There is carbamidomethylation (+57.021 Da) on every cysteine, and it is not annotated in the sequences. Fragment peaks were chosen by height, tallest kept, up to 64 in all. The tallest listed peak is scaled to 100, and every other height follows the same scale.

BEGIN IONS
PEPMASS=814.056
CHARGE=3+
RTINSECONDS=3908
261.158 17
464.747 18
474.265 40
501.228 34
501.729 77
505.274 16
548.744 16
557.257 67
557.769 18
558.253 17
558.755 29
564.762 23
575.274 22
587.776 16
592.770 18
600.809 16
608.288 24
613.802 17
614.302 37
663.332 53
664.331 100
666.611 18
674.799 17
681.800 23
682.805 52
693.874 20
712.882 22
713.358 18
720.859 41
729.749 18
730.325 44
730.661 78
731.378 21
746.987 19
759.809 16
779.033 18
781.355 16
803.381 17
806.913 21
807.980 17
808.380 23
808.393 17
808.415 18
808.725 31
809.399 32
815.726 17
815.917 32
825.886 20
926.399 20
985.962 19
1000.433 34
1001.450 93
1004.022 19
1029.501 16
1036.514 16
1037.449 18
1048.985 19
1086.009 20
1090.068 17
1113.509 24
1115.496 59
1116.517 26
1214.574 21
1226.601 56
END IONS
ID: VGDGNFHCILLVNPDDAEELGR
Confidence: probable
Formula: C104H162N30O36S | Matched intensity: 38% | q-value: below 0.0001 | Source protein: Probable D-lactate dehydrogenase, mitochondrial (LDHD, Q86WU2) | Peptide ends: one end was not made by the enzyme
Peak assignments: y4 474.27, y9++ 501.23, b10-NH3++ 548.74, b10++ 557.26, y10++ 558.25, b11++ 613.80, b12++ 663.33, y12++ 664.33, y13++ 720.86, precursor-NH3+++ 808.38, b9 1000.43, y9 1001.45, b10 1113.51, y10 1115.50, y11 1214.57, b11 1226.60

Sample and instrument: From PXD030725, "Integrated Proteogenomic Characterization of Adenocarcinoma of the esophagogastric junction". Sampled organism(s): Homo sapiens. Sample conditions: material: esophagogastric junction tissue. Digestion: trypsin. Instrument for these spectra: autoflex.